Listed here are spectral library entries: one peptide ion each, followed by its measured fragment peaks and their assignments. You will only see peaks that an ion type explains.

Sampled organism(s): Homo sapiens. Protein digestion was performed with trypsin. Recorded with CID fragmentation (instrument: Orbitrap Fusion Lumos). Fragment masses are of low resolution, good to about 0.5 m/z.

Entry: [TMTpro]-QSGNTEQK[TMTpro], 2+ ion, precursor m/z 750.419
[
1068.38|34 <y7 isotope>
1067.38|72 <y7>
1050.35|25 <b7 isotope>
1049.34|37 <b7>
980.37|26 <y6>
922.31|19 <b6 isotope>
921.29|37 <b6>
809.35|16 <y4>
741.27|41 <precursor-H2O 2+>
708.29|100 <y3>
691.27|35 <b4>
690.30|30 <y3-H2O>
579.31|33 <y2>
562.29|15 <y2-NH3>
561.25|13 <y2-H2O>
520.22|15 <b2>
451.26|48 <y1>
433.22|43 <b1>
]
Match confidence: 0.99